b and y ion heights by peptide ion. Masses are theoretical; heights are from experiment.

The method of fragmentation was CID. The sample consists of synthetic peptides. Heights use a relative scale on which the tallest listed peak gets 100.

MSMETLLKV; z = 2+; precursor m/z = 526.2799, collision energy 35
219.0798	14	b2
246.1812	33	y2
287.2021	1	y5(2+)
350.1203	3	b3
359.2653	11	y3
417.2437	14	y7(2+)
460.7597	3	y8(2+)
467.7404	67	b8(2+)
472.3493	9	y4
479.1629	14	b4
573.3970	17	y5
580.2106	5	b5
693.2946	18	b6
702.4396	22	y6
806.3787	100	b7
833.4801	46	y7
920.5121	38	y8
934.4736	27	b8

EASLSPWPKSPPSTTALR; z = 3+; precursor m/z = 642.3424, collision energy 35
201.0870	1	b2
288.1190	2	b3
288.2030	2	y2
359.2401	2	y3
373.2138	2	y7(2+)
401.2031	1	b4
421.7402	74	y8(2+)
460.2878	2	y4
465.2562	4	y9(2+)
488.2351	2	b5
529.3036	3	y10(2+)
542.2771	2	b10(2+)
561.3355	2	y5
577.8300	28	y11(2+)
585.2878	1	b6
590.8035	3	b11(2+)
648.3675	2	y6
670.8697	3	y12(2+)
719.3961	100	y13(2+)
733.3698	1	b14(2+)
745.4203	16	y7
762.9121	52	y14(2+)
771.3672	1	b7
783.8936	1	b15(2+)
819.4121	6	b16(2+)
819.4541	6	y15(2+)
842.4730	9	y8
862.9702	16	y16(2+)
868.4199	1	b8
875.9542	1	b17(2+)
898.4887	1	y17(2+)
929.5051	2	y9
996.5149	1	b9
1083.5470	3	b10

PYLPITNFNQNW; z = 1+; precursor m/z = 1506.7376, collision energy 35
471.2602	3	b4
561.2416	3	y4
584.3442	9	b5
685.3920	10	b6
708.3100	4	y5
799.4349	12	b7
822.3529	5	y6
923.4006	14	y7
946.5033	11	b8
1036.4846	1	y8
1060.5463	11	b9
1133.5375	100	y9
1188.6047	20	b10
1246.6215	42	y10
1302.6477	43	b11
1409.6848	3	y11

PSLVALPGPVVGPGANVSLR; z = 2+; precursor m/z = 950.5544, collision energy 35
288.2030	1	y2
298.1761	1	b3
375.2350	1	y3
397.2445	3	b4
468.2816	6	b5
474.3035	1	y4
485.2774	1	y10(2+)
581.3657	22	b6
583.3380	1	y12(2+)
588.3464	1	y5
611.8488	1	y13(2+)
659.3835	1	y6
660.3751	7	y14(2+)
678.4185	1	b7
716.4050	1	y7
735.4399	2	b8
801.9699	1	y17(2+)
813.4577	3	y8
832.4927	1	b9
858.5120	1	y18(2+)
870.4792	11	y9
902.0280	1	y19(2+)
931.5612	2	b10
969.5476	4	y10
1030.6295	5	b11
1068.6160	1	y11
1087.6510	2	b12
1165.6688	6	y12
1184.7037	1	b13
1222.6902	5	y13
1241.7252	1	b14
1312.7623	1	b15
1319.7430	100	y14
1426.8053	1	b16
1432.8270	6	y15
1503.8641	4	y16
1525.8737	1	b17
1602.9326	1	y17
1612.9058	1	b18
1716.0167	1	y18
1725.9897	1	b19
1803.0487	1	y19

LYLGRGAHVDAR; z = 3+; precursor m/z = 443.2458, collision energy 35
175.1190	2	y1
181.0951	1	y3(2+)
246.1561	49	y2
277.1547	13	b2
299.1588	4	y5(2+)
302.1843	1	b5(2+)
330.6950	1	b6(2+)
361.1830	6	y3
363.1881	1	y7(2+)
366.2136	1	b7(2+)
390.2387	2	b3
434.7430	15	b8(2+)
447.2602	1	b4
460.2514	9	y4
469.7494	20	y9(2+)
484.2773	4	b9(2+)
526.2914	100	y10(2+)
541.7907	38	b10(2+)
577.3093	1	b11(2+)
597.3104	2	y5
603.3613	1	b5
607.8231	53	y11(2+)
660.3828	1	b6
668.3475	1	y6
725.3689	1	y7
731.4199	3	b7
868.4788	1	b8

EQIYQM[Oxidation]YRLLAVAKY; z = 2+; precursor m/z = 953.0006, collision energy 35
310.1761	16	y2
371.1925	4	b3
381.2133	32	y3
389.2471	1	y7(2+)
467.2976	3	y8(2+)
480.2816	15	y4
534.2559	2	b4
548.8293	1	y9(2+)
551.3188	22	y5
564.7607	2	b8(2+)
621.3028	12	b9(2+)
622.3470	4	y10(2+)
662.3144	3	b5
664.4028	11	y6
677.8448	14	b10(2+)
686.3763	2	y11(2+)
713.3634	50	b11(2+)
762.8976	31	b12(2+)
767.9080	15	y12(2+)
777.4869	5	y7
798.4161	17	b13(2+)
809.3498	3	b6
824.4500	10	y13(2+)
862.4636	9	b14(2+)
888.4793	23	y14(2+)
933.5880	9	y8
972.4131	3	b7
1096.6514	10	y9
1128.5143	10	b8
1241.5983	10	b9
1243.6868	11	y10
1354.6824	48	b10
1371.7454	8	y11
1425.7195	41	b11
1524.7880	100	b12
1534.8086	9	y12
1595.8251	55	b13
1647.8927	1	y13
1723.9200	1	b14

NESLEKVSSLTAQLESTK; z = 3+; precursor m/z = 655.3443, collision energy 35
244.0928	15	b2
248.1605	3	y2
289.1632	1	y5(2+)
331.1248	3	b3
335.1925	35	y3
351.1768	1	b6(2+)
353.1925	3	y6(2+)
388.7111	7	y7(2+)
400.7111	2	b7(2+)
439.2349	17	y8(2+)
444.2089	5	b4
444.2271	5	b8(2+)
464.2351	41	y4
487.7431	2	b9(2+)
495.7769	5	y9(2+)
539.2930	4	y10(2+)
544.2852	23	b10(2+)
573.2515	15	b5
577.3192	35	y5
582.8090	3	y11(2+)
594.8090	40	b11(2+)
630.3275	12	b12(2+)
632.3432	3	y12(2+)
694.3568	28	b13(2+)
696.3907	2	y13(2+)
701.3464	6	b6
705.3777	48	y6
750.8989	48	b14(2+)
760.9119	12	y14(2+)
776.4149	48	y7
800.4149	10	b7
815.4202	79	b15(2+)
817.4540	22	y15(2+)
858.9362	5	b16(2+)
860.9700	100	y16(2+)
877.4625	52	y8
887.4469	8	b8
909.4600	12	b17(2+)
925.4913	2	y17(2+)
974.4789	8	b9
990.5466	5	y9
1077.5786	5	y10
1087.5630	12	b10
1164.6107	1	y11
1188.6107	3	b11
1259.6478	2	b12
1263.6791	1	y12
1387.7063	1	b13

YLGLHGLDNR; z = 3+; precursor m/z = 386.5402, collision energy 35
145.0846	1	y2(2+)
175.1190	1	y1
202.5981	1	y3(2+)
259.1401	1	y4(2+)
277.1547	11	b2
289.1619	6	y2
292.6632	1	b5(2+)
321.1739	1	b6(2+)
334.1761	1	b3
356.1803	5	y6(2+)
377.7159	1	b7(2+)
404.1888	1	y3
412.7223	1	y7(2+)
435.2294	2	b8(2+)
441.2330	100	y8(2+)
447.2602	1	b4
497.7751	13	y9(2+)
517.2729	1	y4
574.2944	3	y5
584.3191	1	b5
641.3406	1	b6
711.3533	1	y6
824.4373	1	y7

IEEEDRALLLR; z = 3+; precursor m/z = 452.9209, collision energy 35
175.1190	1	y1
201.1472	1	y3(2+)
243.1339	14	b2
257.6892	1	y4(2+)
288.2030	1	y2
293.2078	1	y5(2+)
371.2583	1	y6(2+)
372.1765	2	b3
386.6772	1	b6(2+)
401.2871	3	y3
422.1958	1	b7(2+)
428.7718	5	y7(2+)
478.7378	1	b8(2+)
493.2931	8	y8(2+)
501.2191	1	b4
514.3712	1	y4
557.8144	100	y9(2+)
585.4083	1	y5
616.2460	1	b5
622.3357	41	y10(2+)
772.3472	1	b6
843.3843	1	b7
956.4683	1	b8
1069.5524	1	b9

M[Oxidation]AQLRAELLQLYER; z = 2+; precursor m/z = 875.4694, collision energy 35
304.1616	5	y2
347.1384	5	b3
460.2224	5	b4
465.2473	10	b8(2+)
467.2249	20	y3
521.7893	5	b9(2+)
532.2928	2	y8(2+)
567.8113	3	y9(2+)
580.3090	22	y4
585.8186	9	b10(2+)
616.3235	12	b5
642.3607	5	b11(2+)
645.8619	9	y10(2+)
687.3607	8	b6
702.4039	18	y11(2+)
708.3675	32	y5
766.4332	28	y12(2+)
788.4136	8	b13(2+)
801.9517	33	y13(2+)
816.4033	53	b7
821.4516	56	y6
929.4873	20	b8
934.5356	100	y7
1042.5714	20	b9
1063.5782	25	y8
1134.6154	70	y9
1170.6300	29	b10
1283.7140	28	b11
1290.7164	2	y10
1403.8005	1	y11
1446.7773	9	b12
1531.8591	1	y12
1575.8199	53	b13
1602.8962	2	y13

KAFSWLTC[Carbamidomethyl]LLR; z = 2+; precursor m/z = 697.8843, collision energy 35
200.1394	2	b2
288.2030	7	y2
347.2078	10	b3
367.2052	1	b6(2+)
388.2284	1	y6(2+)
401.2871	6	y3
434.2398	9	b4
481.2680	2	y7(2+)
497.7444	1	b8(2+)
554.2864	2	b9(2+)
561.3177	33	y4
598.3182	2	y9(2+)
610.8284	1	b10(2+)
620.3191	24	b5
662.3654	95	y5
733.4032	26	b6
775.4495	100	y6
834.4509	11	b7
961.5288	68	y7
994.4815	6	b8
1048.5608	74	y8
1107.5656	9	b9
1195.6293	80	y9
1220.6497	15	b10
1266.6664	66	y10

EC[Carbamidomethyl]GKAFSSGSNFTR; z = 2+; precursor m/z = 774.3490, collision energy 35
276.1666	3	y2
290.0805	3	b2
347.1020	2	b3
384.6854	1	y7(2+)
390.6709	1	b7(2+)
423.2350	4	y3
428.2014	1	y8(2+)
434.1869	1	b8(2+)
475.1969	4	b4
506.2137	1	b10(2+)
537.2542	6	y10(2+)
537.2780	6	y4
546.2341	9	b5
563.2351	1	b11(2+)
601.3016	10	y11(2+)
624.3100	7	y5
629.8124	28	y12(2+)
636.7693	1	b12(2+)
681.3315	26	y6
693.3025	11	b6
709.8277	46	y13(2+)
768.3635	23	y7
780.3345	1	b7
855.3955	80	y8
867.3665	3	b8
924.3880	1	b9
1002.4639	93	y9
1011.4200	2	b10
1073.5011	100	y10
1125.4629	1	b11
1201.5961	3	y11
1258.6174	9	y12
1272.5314	2	b12
1373.5791	3	b13

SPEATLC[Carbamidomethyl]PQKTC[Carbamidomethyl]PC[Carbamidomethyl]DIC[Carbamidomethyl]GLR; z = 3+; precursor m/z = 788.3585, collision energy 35
288.2030	1	y2
314.1347	3	b3
345.2245	2	y3
367.1867	2	y6(2+)
385.1718	7	b4
447.2020	2	y7(2+)
486.2195	6	b5
495.7284	24	y8(2+)
505.2551	6	y4
575.7437	7	y9(2+)
599.3035	10	b6
607.2977	7	b11(2+)
618.3392	9	y5
626.2676	5	y10(2+)
687.3130	14	b12(2+)
690.3151	10	y11(2+)
733.3661	7	y6
754.3444	15	y12(2+)
759.3342	16	b7
802.8707	52	y13(2+)
856.3869	2	b8
873.3682	9	b15(2+)
882.8860	68	y14(2+)
893.3968	6	y7
929.9102	1	b16(2+)
939.4281	27	y15(2+)
984.4455	3	b9
990.4495	100	y8
1025.4705	22	y17(2+)
1038.4363	1	b18(2+)
1089.9918	7	y18(2+)
1112.5405	2	b10
1150.4802	7	y9
1213.5881	3	b11
1251.5278	5	y10
1373.6188	9	b12
1379.6228	1	y11